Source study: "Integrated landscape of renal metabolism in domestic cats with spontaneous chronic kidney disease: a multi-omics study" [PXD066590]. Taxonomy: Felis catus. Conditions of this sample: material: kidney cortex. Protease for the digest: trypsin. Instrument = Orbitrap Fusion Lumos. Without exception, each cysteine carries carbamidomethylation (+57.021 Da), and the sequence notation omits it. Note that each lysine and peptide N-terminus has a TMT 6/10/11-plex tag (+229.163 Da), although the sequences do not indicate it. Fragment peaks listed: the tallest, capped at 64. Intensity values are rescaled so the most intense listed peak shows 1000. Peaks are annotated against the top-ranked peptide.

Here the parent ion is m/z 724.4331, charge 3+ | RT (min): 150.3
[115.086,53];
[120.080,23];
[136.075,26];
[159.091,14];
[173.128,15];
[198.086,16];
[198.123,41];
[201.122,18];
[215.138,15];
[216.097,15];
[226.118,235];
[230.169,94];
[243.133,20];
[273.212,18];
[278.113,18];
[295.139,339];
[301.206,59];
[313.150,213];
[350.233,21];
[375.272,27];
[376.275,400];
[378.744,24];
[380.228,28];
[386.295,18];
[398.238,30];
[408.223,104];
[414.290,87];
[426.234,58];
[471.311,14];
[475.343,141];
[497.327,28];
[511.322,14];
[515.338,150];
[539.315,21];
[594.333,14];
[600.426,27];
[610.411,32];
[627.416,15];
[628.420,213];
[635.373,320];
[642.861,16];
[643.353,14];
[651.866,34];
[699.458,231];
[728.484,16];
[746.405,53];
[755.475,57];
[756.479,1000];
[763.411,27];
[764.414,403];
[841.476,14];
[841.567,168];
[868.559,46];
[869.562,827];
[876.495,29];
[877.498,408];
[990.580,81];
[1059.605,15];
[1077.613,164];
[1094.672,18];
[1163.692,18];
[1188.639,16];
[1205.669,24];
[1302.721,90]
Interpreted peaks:
| m/z | ion |
|---|---|
| 376.275 | y1 +K |
| 475.343 | y2 +V |
| 635.373 | y3 +C |
| 764.414 | y4 +E |
| 877.498 | y5 +I |
| 990.580 | y6 +I |
| 1077.613 | y7 +S |
| 539.315 | y7^2 |
| 1205.669 | y8 +Q |
| 1302.721 | y9 +P |
| 651.866 | y9^2 |
| 301.206 | b1 +A |
| 414.290 | b2 +I |
| 515.338 | b3 +T |
| 628.420 | b4 +I |
| 699.458 | b5 +A |
| 756.479 | b6 +G |
| 869.562 | b7 +I |
| 1094.672 | b9 +PQ |
| 746.405 | y4-H2O |
| 1059.605 | y7-H2O |
| 1188.639 | y8-NH3 |
| 594.333 | y8-H2O^2 |
| 642.861 | y9-H2O^2 |
| 643.353 | y9-NH3^2 |
| 497.327 | b3-H2O |
| 610.411 | b4-H2O |
| 1163.692 | b10-H2O |
| 273.212 | a1 |
| 386.295 | a2 |
| 600.426 | a4 |
| 728.484 | a6 |
| 841.567 | a7 |
| 173.128 | int. SI-CO |
| 198.086 | int. QS-H2O |
| 198.123 | int. PQ-CO |
| 201.122 | int. SI |
| 215.138 | int. IT |
| 216.097 | int. QS |
| 226.118 | int. PQ |
| 243.133 | int. IE |
| 295.139 | int. PQS-H2O |
| 313.150 | int. PQS |
| 426.234 | int. IPQS |
| 230.169 | intact tag |
Assignment: AITIAGIPQSIIECVK
Confidence in the match: 99%
PTMs: only the fixed ones | Calculated mass: 2170.2801 Da | Bonds covered: 15 of 15 | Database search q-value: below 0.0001 | Measured neutral mass: 2170.277 Da